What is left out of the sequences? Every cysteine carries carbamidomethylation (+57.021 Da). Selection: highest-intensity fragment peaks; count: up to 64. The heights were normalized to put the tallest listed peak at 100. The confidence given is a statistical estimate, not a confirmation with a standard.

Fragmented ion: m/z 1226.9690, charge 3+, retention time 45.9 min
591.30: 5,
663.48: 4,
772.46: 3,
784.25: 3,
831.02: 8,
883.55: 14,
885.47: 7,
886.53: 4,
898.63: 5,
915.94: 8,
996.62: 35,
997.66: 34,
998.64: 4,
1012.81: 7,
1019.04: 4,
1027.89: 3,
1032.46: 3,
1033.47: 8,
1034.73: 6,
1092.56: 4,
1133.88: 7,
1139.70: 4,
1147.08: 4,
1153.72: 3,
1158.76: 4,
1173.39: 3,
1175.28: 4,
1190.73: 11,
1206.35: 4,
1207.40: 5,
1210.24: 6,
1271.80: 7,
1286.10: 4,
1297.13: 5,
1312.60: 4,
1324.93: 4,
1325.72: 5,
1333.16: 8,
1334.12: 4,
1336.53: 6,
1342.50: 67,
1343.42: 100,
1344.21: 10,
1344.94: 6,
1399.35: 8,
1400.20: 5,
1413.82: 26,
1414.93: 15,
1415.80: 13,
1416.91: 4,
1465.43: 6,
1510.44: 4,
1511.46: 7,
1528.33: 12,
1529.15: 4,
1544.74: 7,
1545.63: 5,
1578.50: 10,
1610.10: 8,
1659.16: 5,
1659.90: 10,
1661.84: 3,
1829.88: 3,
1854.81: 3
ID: VAELIVEEIPN[Deamidated]GACLQLGIGGMPNAVGSLIAESDLK
Reliability: 50%
Alternative assignments: VAELIVEEIPNGACLQLGIGGMPN[Deamidated]AVGSLIAESDLK (confidence 10%); none of these (confidence 40%)
These differ only in where the modification sits.
Annotated peaks for the first candidate: y27 2+ = 1342.50, b9 = 996.62, y14 = 1413.82, y14 iso1 = 1414.93, b8 = 883.55, b11-H2O = 1190.73, y5 = 591.30, y10 = 1032.46

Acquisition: Sample: Eubacterium limosum. Sample details: strain: ATCC 8486; material: cells; medium: defined medium with 50 mM proline betaine; treatment: growth substrate proline betaine. Proteins were digested with trypsin. Data were collected on Orbitrap Fusion. Low-resolution MS/MS; allow 0.5 m/z on fragment masses.